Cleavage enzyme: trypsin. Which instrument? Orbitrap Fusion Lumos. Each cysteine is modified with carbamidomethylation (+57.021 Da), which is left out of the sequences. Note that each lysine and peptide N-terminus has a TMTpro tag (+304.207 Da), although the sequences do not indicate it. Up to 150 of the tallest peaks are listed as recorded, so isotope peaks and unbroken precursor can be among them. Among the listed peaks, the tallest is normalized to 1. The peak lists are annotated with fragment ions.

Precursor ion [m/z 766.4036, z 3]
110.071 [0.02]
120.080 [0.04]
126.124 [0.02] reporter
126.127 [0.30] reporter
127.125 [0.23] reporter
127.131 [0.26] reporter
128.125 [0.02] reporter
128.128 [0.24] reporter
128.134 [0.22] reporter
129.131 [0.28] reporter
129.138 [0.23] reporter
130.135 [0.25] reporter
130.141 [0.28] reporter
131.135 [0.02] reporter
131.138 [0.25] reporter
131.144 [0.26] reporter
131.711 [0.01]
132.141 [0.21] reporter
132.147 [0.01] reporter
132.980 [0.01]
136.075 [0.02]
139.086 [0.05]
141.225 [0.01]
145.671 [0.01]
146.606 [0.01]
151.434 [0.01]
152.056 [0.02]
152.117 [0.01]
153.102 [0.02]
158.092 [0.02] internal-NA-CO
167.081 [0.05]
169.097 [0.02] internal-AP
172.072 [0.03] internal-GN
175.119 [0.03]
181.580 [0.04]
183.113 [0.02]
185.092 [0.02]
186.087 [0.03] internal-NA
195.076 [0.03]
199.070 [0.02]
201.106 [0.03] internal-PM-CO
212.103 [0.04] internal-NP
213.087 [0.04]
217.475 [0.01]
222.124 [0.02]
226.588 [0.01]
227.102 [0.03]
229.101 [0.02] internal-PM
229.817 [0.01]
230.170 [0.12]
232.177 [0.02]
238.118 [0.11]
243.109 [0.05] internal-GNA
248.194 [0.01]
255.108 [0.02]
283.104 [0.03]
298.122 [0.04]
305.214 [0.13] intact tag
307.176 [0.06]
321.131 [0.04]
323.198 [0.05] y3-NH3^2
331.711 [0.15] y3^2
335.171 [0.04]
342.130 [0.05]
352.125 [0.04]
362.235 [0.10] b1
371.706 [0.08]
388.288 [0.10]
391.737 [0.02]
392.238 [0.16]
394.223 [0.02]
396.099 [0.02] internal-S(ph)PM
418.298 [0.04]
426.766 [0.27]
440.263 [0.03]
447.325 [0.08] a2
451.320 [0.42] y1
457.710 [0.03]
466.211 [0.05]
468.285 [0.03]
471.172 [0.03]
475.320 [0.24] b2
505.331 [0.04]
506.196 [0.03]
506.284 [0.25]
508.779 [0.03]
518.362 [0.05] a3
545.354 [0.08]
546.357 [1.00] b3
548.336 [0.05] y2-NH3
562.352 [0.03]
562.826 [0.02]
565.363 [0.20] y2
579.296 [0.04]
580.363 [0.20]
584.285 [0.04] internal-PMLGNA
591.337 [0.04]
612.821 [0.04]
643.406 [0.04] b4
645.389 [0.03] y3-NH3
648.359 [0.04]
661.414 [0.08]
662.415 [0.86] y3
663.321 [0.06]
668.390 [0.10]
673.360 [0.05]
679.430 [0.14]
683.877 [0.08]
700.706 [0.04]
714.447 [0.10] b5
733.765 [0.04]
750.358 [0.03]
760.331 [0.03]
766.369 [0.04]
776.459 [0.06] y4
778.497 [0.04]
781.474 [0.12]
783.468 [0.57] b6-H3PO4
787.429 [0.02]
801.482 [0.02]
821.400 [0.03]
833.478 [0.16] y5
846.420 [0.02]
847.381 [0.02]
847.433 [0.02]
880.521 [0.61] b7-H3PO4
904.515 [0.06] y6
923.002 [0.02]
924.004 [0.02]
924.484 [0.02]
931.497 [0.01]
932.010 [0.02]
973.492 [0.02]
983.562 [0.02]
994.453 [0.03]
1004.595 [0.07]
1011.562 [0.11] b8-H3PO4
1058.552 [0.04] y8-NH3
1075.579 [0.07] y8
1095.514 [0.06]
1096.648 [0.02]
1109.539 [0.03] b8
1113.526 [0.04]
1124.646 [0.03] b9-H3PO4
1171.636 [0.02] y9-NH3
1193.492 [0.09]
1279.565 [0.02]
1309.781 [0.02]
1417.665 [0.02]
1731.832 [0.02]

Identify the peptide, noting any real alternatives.
GIAPAS(ph)PMLGNAGNPNK
Probability correct: 0.99

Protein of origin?
MAP/microtubule affinity-regulating kinase 3 (Mark3, Q03141), residues 464 to 480.

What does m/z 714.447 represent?
The ion b5 gives the peak at m/z 714.447; it corresponds to the first 5 residues (GIAPA), charge 1+.

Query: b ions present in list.
b1, b2, b3, b4, b5 and b8.

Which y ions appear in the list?
y1, y2, y3, y4, y5, y6 and y8.